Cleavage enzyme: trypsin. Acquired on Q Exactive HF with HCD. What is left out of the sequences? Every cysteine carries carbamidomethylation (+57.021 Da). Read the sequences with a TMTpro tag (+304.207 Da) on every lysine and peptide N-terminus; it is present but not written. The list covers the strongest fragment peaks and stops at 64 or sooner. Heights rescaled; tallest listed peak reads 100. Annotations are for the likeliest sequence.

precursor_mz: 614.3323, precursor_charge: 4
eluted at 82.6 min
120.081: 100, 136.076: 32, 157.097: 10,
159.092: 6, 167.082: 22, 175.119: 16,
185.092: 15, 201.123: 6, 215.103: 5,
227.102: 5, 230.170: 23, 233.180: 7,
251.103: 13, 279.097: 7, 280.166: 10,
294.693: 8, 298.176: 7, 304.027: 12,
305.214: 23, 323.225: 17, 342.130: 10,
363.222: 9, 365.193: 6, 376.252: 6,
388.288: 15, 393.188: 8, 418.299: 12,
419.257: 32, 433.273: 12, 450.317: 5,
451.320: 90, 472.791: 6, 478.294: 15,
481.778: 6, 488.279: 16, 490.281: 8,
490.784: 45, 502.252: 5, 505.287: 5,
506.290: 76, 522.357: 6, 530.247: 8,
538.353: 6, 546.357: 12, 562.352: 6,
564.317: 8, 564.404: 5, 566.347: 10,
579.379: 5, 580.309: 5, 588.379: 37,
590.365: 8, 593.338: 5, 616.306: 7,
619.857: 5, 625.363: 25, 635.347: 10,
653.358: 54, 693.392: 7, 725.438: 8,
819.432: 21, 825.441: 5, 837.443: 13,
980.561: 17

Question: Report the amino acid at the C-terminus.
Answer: Lysine, written K.

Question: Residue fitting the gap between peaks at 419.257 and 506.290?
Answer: Delta = 87.033; match: serine (S) (residue mass 87.032).

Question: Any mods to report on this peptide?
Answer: No, there is none to report.

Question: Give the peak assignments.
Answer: 451.320 y1 +K, 588.379 y2 +H, 294.693 y2(2+), 725.438 y3 +H, 363.222 y3(2+), 980.561 y6 +PGT, 490.784 y6(2+), 564.317 y7(2+) +F, 419.257 b1 +N, 506.290 b2 +S, 653.358 b3 +F, 837.443 b5 +PS, 481.778 y6-H2O(2+), 488.279 b2-H2O, 635.347 b3-H2O, 819.432 b5-H2O, 478.294 a2, 625.363 a3, 157.097 internal PS-CO, 167.082 internal PS-H2O, 185.092 internal PS, 201.123 internal SL, 215.103 internal VD, 251.103 internal DY-CO, 279.097 internal DY, 280.166 internal PSL-H2O, 298.176 internal PSL, 393.188 internal PGTH, 530.247 internal PGTHH, 120.081 immonium F, 136.076 immonium Y, 305.214 cleaved tag

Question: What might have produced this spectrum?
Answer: NSFPSLVDYFPGTHHK
Match probability: 0.99

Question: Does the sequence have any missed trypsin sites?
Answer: No site was missed.

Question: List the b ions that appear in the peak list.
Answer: b1, b2, b3 and b5.

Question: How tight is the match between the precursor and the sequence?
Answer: Theoretical m/z = 614.3320, thus error = +0.5 ppm.